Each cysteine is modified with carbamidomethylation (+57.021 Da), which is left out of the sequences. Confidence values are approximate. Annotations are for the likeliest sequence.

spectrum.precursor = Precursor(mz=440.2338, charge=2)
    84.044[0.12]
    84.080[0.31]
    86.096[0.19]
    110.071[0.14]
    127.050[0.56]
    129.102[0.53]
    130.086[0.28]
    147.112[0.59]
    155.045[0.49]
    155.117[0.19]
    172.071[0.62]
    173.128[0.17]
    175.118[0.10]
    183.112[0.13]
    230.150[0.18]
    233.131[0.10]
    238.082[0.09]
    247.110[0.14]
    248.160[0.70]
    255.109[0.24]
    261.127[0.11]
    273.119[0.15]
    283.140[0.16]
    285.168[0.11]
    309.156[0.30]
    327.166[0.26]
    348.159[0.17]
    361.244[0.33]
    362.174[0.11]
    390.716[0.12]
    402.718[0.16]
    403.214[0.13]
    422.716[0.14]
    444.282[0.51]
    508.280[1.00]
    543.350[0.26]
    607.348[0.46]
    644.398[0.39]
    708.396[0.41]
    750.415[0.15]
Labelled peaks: [(147.112, "y1"), (248.160, "y2"), (361.244, "y3"), (508.280, "y4"), (607.348, "y5"), (708.396, "y6"), (172.071, "b2"), (273.119, "b3"), (129.102, "y1-H2O"), (130.086, "y1-NH3"), (230.150, "y2-H2O"), (444.282, "y4-CH4SO"), (543.350, "y5-CH4SO"), (644.398, "y6-CH4SO"), (402.718, "y7-H2O++"), (155.045, "b2-NH3"), (255.109, "b3-H2O"), (233.131, "internal M[Oxidation]I-CO"), (247.110, "internal VM[Oxidation]"), (261.127, "internal M[Oxidation]I"), (348.159, "internal TVM[Oxidation]"), (362.174, "internal M[Oxidation]IT"), (84.080, "immonium K-NH3"), (86.096, "immonium L/I")]
Call: GNTVM[Oxidation]ITK
Posterior probability: 0.99
Not ruled out: none in contention
PTMs: oxidation on M5
Chemical formula: C36H66N10O13S
Calculated monoisotopic mass: 878.4532 Da
Backbone bonds with an ion: 6 of 7
From protein: Elongation factor P (efp, A0A2A6EID5)
Protein positions: 33-40
Protein's organism: Prevotella intermedia
Measured neutral mass: 878.453 Da
Stretches of unproven order: G1-N2

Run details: Source organism: Prevotella intermedia ATCC 25611 = DSM 20706. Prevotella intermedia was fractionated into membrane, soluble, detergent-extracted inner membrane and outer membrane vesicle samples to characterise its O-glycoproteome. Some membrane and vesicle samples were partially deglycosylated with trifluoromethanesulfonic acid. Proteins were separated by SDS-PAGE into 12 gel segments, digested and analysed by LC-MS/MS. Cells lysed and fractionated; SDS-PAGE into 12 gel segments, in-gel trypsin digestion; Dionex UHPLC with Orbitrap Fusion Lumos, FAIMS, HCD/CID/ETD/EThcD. Conditions of this sample: strain: ATCC 25611. enzyme=trypsin. Instrument: Orbitrap Fusion Lumos; fragmentation: HCD.